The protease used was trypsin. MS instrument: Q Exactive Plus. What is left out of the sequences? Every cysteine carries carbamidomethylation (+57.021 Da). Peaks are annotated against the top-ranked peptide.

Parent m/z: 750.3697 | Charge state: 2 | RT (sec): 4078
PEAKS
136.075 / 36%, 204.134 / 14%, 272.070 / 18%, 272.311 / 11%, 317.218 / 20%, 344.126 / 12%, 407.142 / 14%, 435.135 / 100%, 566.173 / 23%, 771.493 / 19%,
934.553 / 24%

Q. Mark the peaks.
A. 204.134 [y2], 317.218 [y3], 771.493 [y7], 934.553 [y8], 272.070 [b2], 435.135 [b3], 566.173 [b4], 407.142 [a3], 136.075 [imm Y]

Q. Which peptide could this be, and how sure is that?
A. [Gln->pyro-Glu]-QCYMYLLDLLGK (99%)

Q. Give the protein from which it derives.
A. Hypoxia up-regulated protein 1 (NEZAVI_LOCUS3009, A0A9P0H3Q8), residues 85 to 96.

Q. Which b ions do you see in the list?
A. b2, b3 and b4.

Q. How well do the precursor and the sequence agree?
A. The m/z should be 750.3673 in theory, so the error is +3.2 ppm.

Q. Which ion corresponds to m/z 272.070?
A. m/z 272.070 is labelled b2, which refers to the first 2 residues (QC), charge 1+.